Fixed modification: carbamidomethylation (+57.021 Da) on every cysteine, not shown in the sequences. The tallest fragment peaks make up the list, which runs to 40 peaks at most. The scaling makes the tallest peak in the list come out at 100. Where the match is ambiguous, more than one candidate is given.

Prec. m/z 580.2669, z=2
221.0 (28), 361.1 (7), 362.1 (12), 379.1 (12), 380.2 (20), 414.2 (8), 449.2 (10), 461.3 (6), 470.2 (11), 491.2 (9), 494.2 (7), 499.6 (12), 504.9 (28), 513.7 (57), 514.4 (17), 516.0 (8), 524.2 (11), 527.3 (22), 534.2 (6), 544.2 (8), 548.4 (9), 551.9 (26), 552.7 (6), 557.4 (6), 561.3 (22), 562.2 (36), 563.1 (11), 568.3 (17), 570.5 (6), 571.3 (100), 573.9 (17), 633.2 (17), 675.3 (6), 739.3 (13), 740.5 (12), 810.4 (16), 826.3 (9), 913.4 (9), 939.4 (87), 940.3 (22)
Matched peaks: 221.0 (y2); 361.1 (b6-H2O++); 414.2 (b3); 470.2 (b8++); 513.7 (b9++); 524.2 (y9++); 527.3 (b4); 571.3 (prec-H2O++); 633.2 (y6); 739.3 (b6); 810.4 (b7); 939.4 (b8); 940.3 (b8 13C)
Best match: IYHLPDAESD, probability 99%
Molecular formula: C51H74N12O19
Calculated mass: 1158.5193 Da
Mass error: -0.1 ppm
Explained intensity: 53%
Bonds covered: 7 of 9
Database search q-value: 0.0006
Neutral mass: 1158.519 Da
Termini: one end was not made by the enzyme

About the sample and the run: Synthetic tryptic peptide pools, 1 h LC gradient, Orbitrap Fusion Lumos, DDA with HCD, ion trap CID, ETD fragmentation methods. The sample: run type: standard; material: synthetic tryptic peptide pool. Fragmentation used: CID. Fragment m/z values are accurate only to about 0.5. These are synthetic peptides, not a digest.